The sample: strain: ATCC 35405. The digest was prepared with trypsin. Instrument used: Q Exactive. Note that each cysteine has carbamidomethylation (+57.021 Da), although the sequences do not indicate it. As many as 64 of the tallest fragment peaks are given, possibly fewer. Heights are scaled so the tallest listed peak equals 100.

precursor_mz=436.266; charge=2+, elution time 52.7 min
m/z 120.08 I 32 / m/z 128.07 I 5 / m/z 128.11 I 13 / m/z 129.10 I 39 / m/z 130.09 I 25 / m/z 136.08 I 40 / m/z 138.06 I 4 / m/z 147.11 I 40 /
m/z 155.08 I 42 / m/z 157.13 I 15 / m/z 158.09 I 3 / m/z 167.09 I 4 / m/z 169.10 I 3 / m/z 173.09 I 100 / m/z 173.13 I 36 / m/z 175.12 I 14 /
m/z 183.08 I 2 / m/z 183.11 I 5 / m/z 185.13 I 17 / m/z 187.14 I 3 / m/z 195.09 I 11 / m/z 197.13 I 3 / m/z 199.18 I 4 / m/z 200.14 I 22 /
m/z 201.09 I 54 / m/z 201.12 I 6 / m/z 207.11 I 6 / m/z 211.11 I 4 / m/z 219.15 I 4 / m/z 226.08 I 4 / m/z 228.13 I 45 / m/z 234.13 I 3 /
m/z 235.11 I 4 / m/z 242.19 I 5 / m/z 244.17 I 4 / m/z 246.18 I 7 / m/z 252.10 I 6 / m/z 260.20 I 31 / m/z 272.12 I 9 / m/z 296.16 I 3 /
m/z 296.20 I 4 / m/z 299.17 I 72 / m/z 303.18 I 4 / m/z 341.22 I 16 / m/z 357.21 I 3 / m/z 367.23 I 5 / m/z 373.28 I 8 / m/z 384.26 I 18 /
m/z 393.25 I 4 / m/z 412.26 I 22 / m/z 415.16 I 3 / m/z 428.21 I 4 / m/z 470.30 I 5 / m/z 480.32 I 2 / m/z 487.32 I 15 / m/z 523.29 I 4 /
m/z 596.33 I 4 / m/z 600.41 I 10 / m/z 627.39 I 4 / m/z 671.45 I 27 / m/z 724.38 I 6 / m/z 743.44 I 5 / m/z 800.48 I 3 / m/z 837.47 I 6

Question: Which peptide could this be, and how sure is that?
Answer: AEALNILK
Probability: 0.99

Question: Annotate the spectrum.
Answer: 129.10 is y1-H2O+, 130.09 is y1-NH3+, 147.11 is y1+, 173.09 is a2+, 183.08 is b2-H2O+, 201.09 is b2+, 242.19 is y2-H2O+, 244.17 is y4++, 260.20 is y2+, 272.12 is b3+, 299.17 is int(ALN), 341.22 is int(LNI), 373.28 is y3+, 412.26 is int(ALNI), 428.21 is int(EALN), 470.30 is y4-NH3+, 487.32 is y4+, 600.41 is y5+, 671.45 is y6+, 800.48 is y7+

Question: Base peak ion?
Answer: Assignment for m/z 173.09: a2+, i.e. the first 2 residues (AE), charge 1+, minus CO.

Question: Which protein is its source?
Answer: Oligopeptide/dipeptide ABC transporter, ATP-binding protein (TDE_1272, Q73N83), residues 130 to 137.

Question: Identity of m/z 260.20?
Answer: The peak at m/z 260.20 is the ion y2+, which here means the last 2 residues (LK), charge 1+.